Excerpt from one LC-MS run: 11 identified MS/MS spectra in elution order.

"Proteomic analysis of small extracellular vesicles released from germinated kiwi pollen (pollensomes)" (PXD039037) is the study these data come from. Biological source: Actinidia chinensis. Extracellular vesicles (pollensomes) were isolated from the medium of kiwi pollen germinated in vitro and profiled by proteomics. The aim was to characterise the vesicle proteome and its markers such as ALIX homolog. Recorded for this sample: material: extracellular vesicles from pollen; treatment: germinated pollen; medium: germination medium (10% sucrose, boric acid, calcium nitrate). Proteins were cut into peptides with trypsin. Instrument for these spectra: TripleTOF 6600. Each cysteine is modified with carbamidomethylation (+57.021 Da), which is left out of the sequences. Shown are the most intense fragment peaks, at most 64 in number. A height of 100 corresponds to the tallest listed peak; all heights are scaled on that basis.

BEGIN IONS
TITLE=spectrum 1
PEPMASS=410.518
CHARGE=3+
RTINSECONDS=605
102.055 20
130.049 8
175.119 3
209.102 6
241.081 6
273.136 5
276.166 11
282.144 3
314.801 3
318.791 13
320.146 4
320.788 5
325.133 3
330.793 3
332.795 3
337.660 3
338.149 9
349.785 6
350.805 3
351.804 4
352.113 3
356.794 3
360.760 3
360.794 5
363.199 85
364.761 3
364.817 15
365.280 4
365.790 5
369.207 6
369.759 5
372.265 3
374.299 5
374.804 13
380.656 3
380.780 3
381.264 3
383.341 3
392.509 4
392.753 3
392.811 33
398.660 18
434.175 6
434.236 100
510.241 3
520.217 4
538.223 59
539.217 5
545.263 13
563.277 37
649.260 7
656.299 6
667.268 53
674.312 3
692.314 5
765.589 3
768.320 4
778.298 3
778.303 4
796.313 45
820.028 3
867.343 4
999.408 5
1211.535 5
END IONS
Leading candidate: AHEAEEEASTR
ID confidence: 0.98
Other contenders: -
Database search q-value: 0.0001
Matched peaks: immonium E 102.055, y1 175.119, b2 209.102, y5-H2O^2+ 273.136, y2 276.166, y5^2+ 282.144, b6-H2O^2+ 325.133, y6-H2O^2+ 337.660, b3 338.149, y3 363.199, b7^2+ 398.660, b8^2+ 434.175, y4 434.236, b5-H2O 520.217, b5 538.223, y5-H2O 545.263, y5 563.277, b6-H2O 649.260, b6 667.268, y6-H2O 674.312, y6 692.314, a7 768.320, b7-H2O 778.298, b7 796.313, b8 867.343

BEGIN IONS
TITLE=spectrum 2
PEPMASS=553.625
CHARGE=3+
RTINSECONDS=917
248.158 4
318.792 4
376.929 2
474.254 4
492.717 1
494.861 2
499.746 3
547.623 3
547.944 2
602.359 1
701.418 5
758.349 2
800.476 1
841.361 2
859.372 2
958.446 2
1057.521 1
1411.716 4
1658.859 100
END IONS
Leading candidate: DAQKDEATVVKPETK
ID confidence: 0.90
Other contenders: -
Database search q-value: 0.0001
Matched peaks: y2 248.158, y4 474.254, prec-H2O^3+ 547.623, prec-NH3^3+ 547.944, y5 602.359, y6 701.418, y7 800.476, b8-H2O 841.361, b8 859.372, b9 958.446, b10 1057.521, b13 1411.716, prec 1658.859

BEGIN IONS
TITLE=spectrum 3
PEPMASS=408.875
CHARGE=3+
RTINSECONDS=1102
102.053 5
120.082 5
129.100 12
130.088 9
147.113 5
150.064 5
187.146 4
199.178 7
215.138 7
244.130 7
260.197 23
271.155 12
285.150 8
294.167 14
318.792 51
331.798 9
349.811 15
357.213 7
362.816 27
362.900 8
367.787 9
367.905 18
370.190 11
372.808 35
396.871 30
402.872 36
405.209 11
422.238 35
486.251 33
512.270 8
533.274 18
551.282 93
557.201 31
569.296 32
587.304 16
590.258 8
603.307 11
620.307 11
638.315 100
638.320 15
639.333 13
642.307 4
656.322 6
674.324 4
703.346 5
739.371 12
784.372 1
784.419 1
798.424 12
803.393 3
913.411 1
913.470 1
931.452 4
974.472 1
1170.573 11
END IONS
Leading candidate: DKIETSEQFK
ID confidence: 0.99
Other contenders: -
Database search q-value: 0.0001
Matched peaks: immonium F 120.082, y1-NH3 130.088, y1 147.113, b2 244.130, b5-H2O^2+ 285.150, b3 357.213, y6^2+ 370.190, prec-H2O^3+ 402.872, y3-NH3 405.209, y3 422.238, b4 486.251, y4-H2O 533.274, y4 551.282, b5-H2O 569.296, b5 587.304, y5-H2O 620.307, y5 638.315, b6-H2O 656.322, b6 674.324, y6 739.371, b7 803.393, b8-H2O 913.411, b8 931.452

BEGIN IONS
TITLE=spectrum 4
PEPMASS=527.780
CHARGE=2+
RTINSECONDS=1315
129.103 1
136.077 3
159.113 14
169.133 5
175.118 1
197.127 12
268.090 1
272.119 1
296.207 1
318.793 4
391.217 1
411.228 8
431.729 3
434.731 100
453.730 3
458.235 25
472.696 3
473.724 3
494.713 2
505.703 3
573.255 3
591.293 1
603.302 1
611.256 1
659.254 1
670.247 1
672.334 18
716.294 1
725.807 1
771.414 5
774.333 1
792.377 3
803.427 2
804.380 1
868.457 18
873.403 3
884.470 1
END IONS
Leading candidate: SVPVVDPGER
ID confidence: 0.99
Other contenders: -
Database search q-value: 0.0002
Matched peaks: a2 159.113, VP-CO internal 169.133, y1 175.118, VP internal 197.127, y8^2+ 434.731, y4 458.235, y5 573.255, y6 672.334, y7 771.414, y8 868.457

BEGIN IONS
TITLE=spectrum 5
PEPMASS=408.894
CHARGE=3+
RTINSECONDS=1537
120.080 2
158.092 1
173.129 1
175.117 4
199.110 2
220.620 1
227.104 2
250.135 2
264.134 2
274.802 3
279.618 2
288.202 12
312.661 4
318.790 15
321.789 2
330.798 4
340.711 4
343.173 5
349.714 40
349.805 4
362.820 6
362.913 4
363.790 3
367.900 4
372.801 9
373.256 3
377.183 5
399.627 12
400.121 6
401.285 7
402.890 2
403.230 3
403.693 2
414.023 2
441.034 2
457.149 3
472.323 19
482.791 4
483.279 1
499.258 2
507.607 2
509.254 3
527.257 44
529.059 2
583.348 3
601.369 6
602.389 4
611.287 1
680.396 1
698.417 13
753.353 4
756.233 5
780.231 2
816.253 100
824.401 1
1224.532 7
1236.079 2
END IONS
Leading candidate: GREPSPEALLR
ID confidence: 0.99
Other contenders: -
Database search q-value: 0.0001
Matched peaks: y1-NH3 158.092, y1 175.117, b4^2+ 220.620, EP internal 227.104, b5^2+ 264.134, y2 288.202, b6^2+ 312.661, y6-H2O^2+ 340.711, b3 343.173, y6^2+ 349.714, b7^2+ 377.183, y3 401.285, prec-H2O^3+ 402.890, b8-H2O^2+ 403.693, y4 472.323, b5-H2O 509.254, b5 527.257, y5-H2O 583.348, y5 601.369, y6-H2O 680.396, y6 698.417, b7 753.353, b8 824.401

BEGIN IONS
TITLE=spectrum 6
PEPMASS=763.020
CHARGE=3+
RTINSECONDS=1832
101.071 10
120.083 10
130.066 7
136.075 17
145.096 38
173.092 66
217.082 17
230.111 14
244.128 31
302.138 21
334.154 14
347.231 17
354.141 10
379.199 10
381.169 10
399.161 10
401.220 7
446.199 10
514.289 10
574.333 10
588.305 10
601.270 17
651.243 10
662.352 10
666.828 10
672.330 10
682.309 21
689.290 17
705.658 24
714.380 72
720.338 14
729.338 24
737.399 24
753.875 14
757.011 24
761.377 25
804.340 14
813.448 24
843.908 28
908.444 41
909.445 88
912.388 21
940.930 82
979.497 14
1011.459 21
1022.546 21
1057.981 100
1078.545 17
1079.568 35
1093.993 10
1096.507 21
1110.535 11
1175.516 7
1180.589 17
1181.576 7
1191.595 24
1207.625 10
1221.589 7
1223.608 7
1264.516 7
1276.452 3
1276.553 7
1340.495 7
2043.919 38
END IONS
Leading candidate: TAAYGHFGRDDADFTWETVK
ID confidence: 0.90
Other contenders: -
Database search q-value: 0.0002
Matched peaks: immonium F 120.083, immonium Y 136.075, a2 145.096, b2 173.092, b3 244.128, y3 347.231, b5-H2O 446.199, b6 601.270, y5 662.352, b13^2+ 689.290, y18^3+ 705.658, y19^3+ 729.338, prec-H2O^3+ 757.011, b15-H2O^2+ 804.340, y14^2+ 843.908, y16^2+ 940.930, y18^2+ 1057.981, y17 2043.919
Likely co-fragmented peptide: DSVLVVTEEEYNK [z=2] - b5 514.289, y7 912.388, y8 1011.459, y9 1110.535, y10 1223.608

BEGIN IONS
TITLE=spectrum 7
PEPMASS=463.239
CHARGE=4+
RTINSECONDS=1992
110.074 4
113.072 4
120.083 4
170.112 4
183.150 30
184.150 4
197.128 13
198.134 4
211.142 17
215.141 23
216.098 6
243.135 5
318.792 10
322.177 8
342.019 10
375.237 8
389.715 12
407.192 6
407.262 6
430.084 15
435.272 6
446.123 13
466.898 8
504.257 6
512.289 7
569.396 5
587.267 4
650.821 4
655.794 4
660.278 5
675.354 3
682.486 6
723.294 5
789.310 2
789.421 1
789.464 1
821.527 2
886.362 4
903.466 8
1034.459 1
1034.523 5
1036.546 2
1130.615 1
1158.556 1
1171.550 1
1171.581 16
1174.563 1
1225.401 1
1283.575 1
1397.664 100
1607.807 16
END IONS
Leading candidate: ELPIPEHMDIYHLSR
ID confidence: 0.99
Other contenders: -
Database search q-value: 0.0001
Matched peaks: immonium H 110.074, a2 215.141, b2 243.135, b3-H2O 322.177, y3 375.237, y12^3+ 504.257, y4 512.289, y10^2+ 650.821, y5 675.354, y7 903.466, y8 1034.523, y9 1171.581, y10-NH3 1283.575, y11 1397.664, y13 1607.807

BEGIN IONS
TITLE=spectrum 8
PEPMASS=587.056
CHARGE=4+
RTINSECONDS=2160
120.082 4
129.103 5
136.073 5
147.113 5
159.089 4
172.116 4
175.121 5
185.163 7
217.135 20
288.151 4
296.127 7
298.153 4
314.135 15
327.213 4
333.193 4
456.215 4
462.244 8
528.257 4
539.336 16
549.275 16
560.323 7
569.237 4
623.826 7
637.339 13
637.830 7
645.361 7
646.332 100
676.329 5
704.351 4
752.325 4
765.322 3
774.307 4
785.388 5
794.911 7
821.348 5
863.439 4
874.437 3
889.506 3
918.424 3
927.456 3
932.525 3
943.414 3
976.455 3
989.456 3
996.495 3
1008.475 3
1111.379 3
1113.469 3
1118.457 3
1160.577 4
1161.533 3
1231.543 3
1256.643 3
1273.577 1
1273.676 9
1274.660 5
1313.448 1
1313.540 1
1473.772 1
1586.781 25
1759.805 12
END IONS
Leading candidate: KGAVGFKPEDMLPTDIPSTWR
ID confidence: 0.90
Other contenders: -
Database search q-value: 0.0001
Matched peaks: immonium F 120.082, immonium W 159.089, y1 175.121, PTD internal 314.135, GFK internal 333.193, y3 462.244, y9-NH3^2+ 528.257, y4 549.275, b6 560.323, b12^2+ 637.339, y5 646.332, b15-NH3^2+ 785.388, y7 874.437, b11 1160.577, b12-NH3 1256.643, b12 1273.676, b15 1586.781

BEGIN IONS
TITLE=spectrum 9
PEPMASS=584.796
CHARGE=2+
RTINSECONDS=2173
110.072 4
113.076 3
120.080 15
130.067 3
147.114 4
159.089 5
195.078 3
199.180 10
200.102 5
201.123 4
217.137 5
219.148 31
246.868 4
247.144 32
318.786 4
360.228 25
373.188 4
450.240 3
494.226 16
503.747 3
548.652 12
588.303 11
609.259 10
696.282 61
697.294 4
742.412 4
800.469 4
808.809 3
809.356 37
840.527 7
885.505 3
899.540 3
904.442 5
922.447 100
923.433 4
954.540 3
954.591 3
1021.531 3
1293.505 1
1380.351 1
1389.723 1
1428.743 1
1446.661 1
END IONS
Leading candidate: FVLLSDGMMR
ID confidence: 0.99
Other contenders: -
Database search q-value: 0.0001
Matched peaks: immonium F 120.080, LS internal 201.123, a2 219.148, b2 247.144, b3 360.228, y4 494.226, y5 609.259, y6 696.282, y7 809.356, y8-H2O 904.442, y8 922.447, y9 1021.531

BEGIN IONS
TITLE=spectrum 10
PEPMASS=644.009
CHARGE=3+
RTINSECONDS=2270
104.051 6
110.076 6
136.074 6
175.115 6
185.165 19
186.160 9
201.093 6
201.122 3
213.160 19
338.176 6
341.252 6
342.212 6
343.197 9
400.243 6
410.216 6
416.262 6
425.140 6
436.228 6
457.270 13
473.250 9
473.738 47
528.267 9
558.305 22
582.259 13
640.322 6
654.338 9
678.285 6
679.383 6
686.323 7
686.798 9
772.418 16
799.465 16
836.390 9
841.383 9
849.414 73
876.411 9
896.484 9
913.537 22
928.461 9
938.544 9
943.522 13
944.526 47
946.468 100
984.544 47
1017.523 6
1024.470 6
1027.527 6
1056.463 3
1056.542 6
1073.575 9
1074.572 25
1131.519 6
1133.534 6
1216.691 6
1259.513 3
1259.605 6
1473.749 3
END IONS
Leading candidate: VLLMTLQNAPPGLDYER
ID confidence: 0.90
Other contenders: -
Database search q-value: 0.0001
Matched peaks: immonium M 104.051, immonium Y 136.074, a2 185.165, b2 213.160, TLQ internal 343.197, y8^2+ 473.738, y4 582.259, b7 799.465, y7 849.414, b8-NH3 896.484, b8 913.537, y8-H2O 928.461, y8 946.468, b9 984.544, y9 1017.523, y11 1259.605, y13 1473.749

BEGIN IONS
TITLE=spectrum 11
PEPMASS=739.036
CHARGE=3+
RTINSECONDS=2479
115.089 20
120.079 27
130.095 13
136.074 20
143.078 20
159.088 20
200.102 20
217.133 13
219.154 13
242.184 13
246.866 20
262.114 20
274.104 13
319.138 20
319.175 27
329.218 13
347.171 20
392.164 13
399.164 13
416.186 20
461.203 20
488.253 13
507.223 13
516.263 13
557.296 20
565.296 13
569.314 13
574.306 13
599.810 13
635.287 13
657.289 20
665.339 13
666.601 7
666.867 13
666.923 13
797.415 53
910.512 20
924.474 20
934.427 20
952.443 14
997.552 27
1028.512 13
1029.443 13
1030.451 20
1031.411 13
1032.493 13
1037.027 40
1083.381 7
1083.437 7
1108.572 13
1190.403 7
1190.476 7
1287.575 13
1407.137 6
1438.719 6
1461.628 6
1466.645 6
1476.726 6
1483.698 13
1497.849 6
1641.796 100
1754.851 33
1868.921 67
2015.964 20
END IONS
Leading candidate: AAGFNISADELESLVEGHDIK
ID confidence: 0.90
Other contenders: -
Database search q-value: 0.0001
Matched peaks: a2 115.089, immonium F 120.079, b3 200.102, y2-H2O 242.184, SAD internal 274.104, GFN internal 319.138, a4 319.175, b4 347.171, y5 569.314, b6 574.306, y7 797.415, y8 910.512, y19-NH3^2+ 1028.512, y19^2+ 1037.027, y10-H2O 1108.572, b13-H2O 1287.575, y13 1483.698, y15 1641.796, y16 1754.851, y17 1868.921, y18 2015.964